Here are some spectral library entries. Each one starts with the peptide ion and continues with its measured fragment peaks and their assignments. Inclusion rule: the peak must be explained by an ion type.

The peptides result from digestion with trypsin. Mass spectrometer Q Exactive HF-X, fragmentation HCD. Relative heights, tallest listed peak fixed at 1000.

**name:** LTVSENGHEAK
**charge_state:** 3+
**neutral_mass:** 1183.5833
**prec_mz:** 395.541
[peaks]
- 110.073: 675 <H immonium>
- 129.104: 769 <y1-H2O>
- 130.088: 193 <y1-NH3>
- 147.115: 376 <y1>
- 187.146: 606 <a2>
- 197.132: 181 <b2-H2O>
- 201.127: 274 <y2-NH3>
- 215.142: 357 <b2>
- 218.155: 150 <y2>
- 329.189: 127 <y3-H2O>
- 383.681: 179 <y7-H2O++>
- 436.205: 422 <y8++>
- 485.736: 193 <y9++>
- 527.263: 122 <y10-H2O++>
- 536.262: 141 <y10++>
- 541.287: 152 <y5>
- 655.325: 302 <y6>
- 784.365: 214 <y7>
- 871.399: 1000 <y8>
Assignment confidence: 99%

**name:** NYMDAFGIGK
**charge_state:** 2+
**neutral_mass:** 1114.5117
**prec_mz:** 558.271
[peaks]
- 104.055: 92 <M immonium>
- 120.083: 112 <F immonium>
- 129.104: 164 <y1-H2O>
- 130.088: 55 <y1-NH3>
- 136.078: 456 <Y immonium>
- 143.120: 23 <internal-GI-CO>
- 147.115: 106 <y1>
- 171.115: 21 <internal-GI>
- 186.126: 52 <y2-H2O>
- 187.111: 22 <y2-NH3>
- 204.137: 253 <y2>
- 205.100: 50 <internal-FG>
- 219.116: 55 <internal-AF>
- 228.137: 25 <internal-GIG>
- 247.078: 26 <internal-MD>
- 250.122: 1000 <a2>
- 261.091: 49 <b2-NH3>
- 278.117: 165 <b2>
- 317.223: 84 <y3>
- 318.116: 34 <internal-MDA>
- 374.245: 195 <y4>
- 391.166: 116 <internal-DAFG>
- 409.161: 53 <b3>
- 521.317: 126 <y5>
- 592.354: 175 <y6>
- 689.378: 32 <y7-H2O>
- 707.382: 353 <y7>
- 820.412: 32 <y8-H2O>
- 838.424: 454 <y8>
- 1001.495: 28 <y9>
Assignment confidence: 99%

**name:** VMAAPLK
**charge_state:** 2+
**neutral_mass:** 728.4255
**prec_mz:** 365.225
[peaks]
- 104.055: 108 <M immonium>
- 129.104: 349 <y1-H2O>
- 130.088: 187 <y1-NH3>
- 147.115: 442 <y1>
- 203.124: 792 <a2>
- 231.119: 130 <b2>
- 240.137: 130 <internal-AAP>
- 260.201: 110 <y2>
- 274.126: 28 <internal-MAA>
- 282.185: 26 <internal-APL>
- 302.157: 27 <b3>
- 339.245: 55 <y3-H2O>
- 353.222: 38 <internal-AAPL>
- 357.254: 1000 <y3>
- 428.293: 193 <y4>
- 499.330: 678 <y5>
- 630.373: 477 <y6>
Assignment confidence: 99%

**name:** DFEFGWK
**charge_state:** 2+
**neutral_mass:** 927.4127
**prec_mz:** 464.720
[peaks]
- 102.057: 26 <E immonium>
- 120.083: 291 <F immonium>
- 129.104: 129 <y1-H2O>
- 130.088: 61 <y1-NH3>
- 147.115: 145 <y1>
- 159.094: 135 <W immonium>
- 216.116: 17 <internal-GW-CO>
- 235.111: 1000 <a2>
- 244.111: 32 <internal-GW>
- 245.095: 41 <b2-H2O>
- 249.127: 33 <internal-FE-CO>
- 259.111: 26 <internal-FE-H2O>
- 263.106: 143 <b2>
- 277.122: 39 <internal-FE>
- 316.172: 13 <y2-NH3>
- 333.197: 85 <y2>
- 334.144: 36 <internal-EFG>
- 390.220: 160 <y3>
- 392.150: 26 <b3>
- 407.204: 15 <y6++>
- 537.290: 277 <y4>
- 648.323: 137 <y5-H2O>
- 666.333: 354 <y5>
- 813.405: 15 <y6>
Assignment confidence: 99%

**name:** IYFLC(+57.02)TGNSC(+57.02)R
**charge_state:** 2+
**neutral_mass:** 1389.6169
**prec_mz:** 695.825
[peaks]
- 120.083: 333 <F immonium>
- 133.045: 63 <C(cam) immonium>
- 136.078: 596 <Y immonium>
- 172.074: 24 <internal-GN>
- 175.121: 164 <y1>
- 233.168: 241 <internal-FL-CO>
- 249.163: 960 <a2>
- 261.163: 119 <internal-FL>
- 262.090: 24 <internal-C(+57.02)T>
- 274.126: 61 <internal-LC(+57.02)>
- 277.158: 1000 <b2>
- 283.148: 113 <internal-YF-CO>
- 311.143: 133 <internal-YF>
- 335.152: 39 <y2>
- 418.668: 25 <y7-H2O++>
- 421.197: 55 <internal-FLC(+57.02)>
- 422.188: 67 <y3>
- 424.229: 395 <b3>
- 427.671: 81 <y7++>
- 484.212: 39 <y8++>
- 536.232: 55 <y4>
- 537.317: 24 <b4>
- 557.750: 39 <y9++>
- 593.254: 309 <y5>
- 676.294: 43 <y6-H2O>
- 837.310: 56 <y7-NH3>
- 854.335: 969 <y7>
- 967.421: 569 <y8>
- 1114.492: 670 <y9>
- 1277.548: 86 <y10>
Assignment confidence: 99%

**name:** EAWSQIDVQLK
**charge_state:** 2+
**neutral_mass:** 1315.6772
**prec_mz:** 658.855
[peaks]
- 101.073: 60 <Q immonium>
- 129.104: 324 <y1-H2O>
- 130.088: 287 <y1-NH3>
- 147.115: 388 <y1>
- 159.094: 1000 <W immonium>
- 173.095: 285 <a2>
- 183.079: 68 <b2-H2O>
- 201.091: 83 <b2>
- 260.200: 115 <y2>
- 369.159: 146 <b3-H2O>
- 371.234: 76 <y3-NH3>
- 388.260: 134 <y3>
- 487.331: 151 <y4>
- 602.359: 289 <y5>
- 715.447: 294 <y6>
- 826.476: 80 <y7-NH3>
- 930.538: 425 <y8>
- 1116.619: 70 <y9>
Assignment confidence: 99%